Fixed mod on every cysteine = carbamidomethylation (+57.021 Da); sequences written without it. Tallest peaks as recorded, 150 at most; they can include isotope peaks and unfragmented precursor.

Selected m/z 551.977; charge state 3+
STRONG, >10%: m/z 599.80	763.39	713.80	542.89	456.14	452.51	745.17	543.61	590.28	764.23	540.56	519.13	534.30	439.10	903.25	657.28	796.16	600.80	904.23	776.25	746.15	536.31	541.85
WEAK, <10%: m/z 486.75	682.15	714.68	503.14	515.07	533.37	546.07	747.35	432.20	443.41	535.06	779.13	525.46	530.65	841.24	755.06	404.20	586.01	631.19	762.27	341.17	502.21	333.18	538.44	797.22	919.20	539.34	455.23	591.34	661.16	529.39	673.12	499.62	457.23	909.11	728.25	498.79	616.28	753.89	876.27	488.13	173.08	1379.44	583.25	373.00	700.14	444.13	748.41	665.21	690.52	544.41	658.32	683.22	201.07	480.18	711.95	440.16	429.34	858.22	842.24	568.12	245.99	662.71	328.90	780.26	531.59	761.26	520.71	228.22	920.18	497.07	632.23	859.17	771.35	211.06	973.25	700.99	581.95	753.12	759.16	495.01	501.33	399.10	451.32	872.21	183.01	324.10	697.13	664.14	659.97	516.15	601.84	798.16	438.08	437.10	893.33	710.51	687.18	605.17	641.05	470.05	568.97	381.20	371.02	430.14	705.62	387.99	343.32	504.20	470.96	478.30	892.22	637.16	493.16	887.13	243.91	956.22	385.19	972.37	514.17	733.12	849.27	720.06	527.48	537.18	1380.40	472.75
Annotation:
502.21 → y4
631.19 → y5
745.17 → y6
858.22 → y7
486.75 → y8(2+)
599.80 → y10(2+)
657.28 → y11(2+)
713.80 → y12(2+)
763.39 → y13(2+)
341.17 → b3
456.14 → b4
682.15 → b6
796.16 → b7
1379.44 → b12
439.10 → b4-NH3
440.16 → b4-NH3+i
457.23 → b4+i
632.23 → y5+i
683.22 → b6+i
746.15 → y6+i
797.22 → b7+i
1380.40 → b12+i
Ranking:
  KVLDPENINENIKK 0.99
Mods: none | Molecular formula: C72H124N20O24 | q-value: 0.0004 | Observed mass: 1652.909 Da

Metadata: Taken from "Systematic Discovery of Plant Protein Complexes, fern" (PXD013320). The sample was taken from Ceratopteris richardii. Native protein complexes of fern (Ceratopteris richardii) frond extract were separated by size exclusion chromatography to profile co-fractionating proteins. Runs are consecutive fractions of a single separation, with no treatment comparison. Conditions of this sample: run type: fraction series; material: frond extract; extract: native extract, size exclusion chromatography. Cleaved with trypsin. Recorded on Orbitrap Fusion. Fragment m/z values are accurate only to about 0.5.